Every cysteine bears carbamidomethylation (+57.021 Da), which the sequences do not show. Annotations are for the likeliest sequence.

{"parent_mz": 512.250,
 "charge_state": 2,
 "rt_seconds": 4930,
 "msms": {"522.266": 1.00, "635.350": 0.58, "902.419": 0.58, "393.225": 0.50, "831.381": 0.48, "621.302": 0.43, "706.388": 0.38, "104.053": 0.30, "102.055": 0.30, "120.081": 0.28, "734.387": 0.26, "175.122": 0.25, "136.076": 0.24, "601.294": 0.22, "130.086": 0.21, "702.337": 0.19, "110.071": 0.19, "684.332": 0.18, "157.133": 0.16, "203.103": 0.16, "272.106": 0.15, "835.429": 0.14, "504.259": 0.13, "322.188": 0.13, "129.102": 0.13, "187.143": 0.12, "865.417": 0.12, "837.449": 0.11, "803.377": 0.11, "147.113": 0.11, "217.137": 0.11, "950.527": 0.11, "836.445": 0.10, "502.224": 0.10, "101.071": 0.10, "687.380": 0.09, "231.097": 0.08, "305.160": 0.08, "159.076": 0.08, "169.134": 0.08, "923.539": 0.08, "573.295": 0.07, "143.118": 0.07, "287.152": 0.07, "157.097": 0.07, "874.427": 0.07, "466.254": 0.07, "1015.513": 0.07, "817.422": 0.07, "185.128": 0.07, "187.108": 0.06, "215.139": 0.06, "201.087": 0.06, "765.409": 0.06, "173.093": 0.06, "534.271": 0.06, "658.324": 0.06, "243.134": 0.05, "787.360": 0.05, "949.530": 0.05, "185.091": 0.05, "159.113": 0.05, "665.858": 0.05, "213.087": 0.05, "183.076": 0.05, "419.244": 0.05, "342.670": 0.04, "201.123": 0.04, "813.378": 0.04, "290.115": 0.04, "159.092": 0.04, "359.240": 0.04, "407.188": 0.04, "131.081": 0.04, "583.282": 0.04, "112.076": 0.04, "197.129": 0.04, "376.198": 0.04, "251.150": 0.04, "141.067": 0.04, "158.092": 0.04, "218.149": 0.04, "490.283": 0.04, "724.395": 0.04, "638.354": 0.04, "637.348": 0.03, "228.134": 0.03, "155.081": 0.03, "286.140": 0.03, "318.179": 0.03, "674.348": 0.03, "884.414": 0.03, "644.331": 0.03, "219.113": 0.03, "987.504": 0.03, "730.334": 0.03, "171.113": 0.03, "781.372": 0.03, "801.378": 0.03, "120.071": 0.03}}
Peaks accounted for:
175.122: y1 +R
419.244: y3 +ML
534.271: y4 +D
621.302: y5 +S
734.387: y6 +I
159.076: b2 +GT
290.115: b3 +M
158.092: y1-NH3
141.067: b2-H2O
272.106: b3-H2O
831.381: b8-H2O
131.081: a2
104.053: imm(M)
Possible sequences:
1) GTMISDMLR	almost certain
Chemical formula: C41H74N12O14S2 | Backbone bonds with an ion: 6 of 8 | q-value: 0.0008 | Measured neutral mass: 1022.485 Da | Residues whose order the peaks leave open: G1-T2, M7-L8
Likely also present: TERDVTEALEAFR [z=3] - b2 231.097, y2 322.188, y3 393.225, b4 502.224, y4 522.266, b5 601.294, y5 635.350, b6 702.337, y6 706.388, y7 835.429, b8 902.419

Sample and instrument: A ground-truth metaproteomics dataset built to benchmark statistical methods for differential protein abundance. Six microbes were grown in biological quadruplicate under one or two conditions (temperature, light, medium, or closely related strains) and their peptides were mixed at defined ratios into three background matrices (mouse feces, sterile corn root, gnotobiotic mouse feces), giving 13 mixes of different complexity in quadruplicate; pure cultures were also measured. Digestion protease: trypsin. Run on Orbitrap Exploris 480, fragmented with HCD.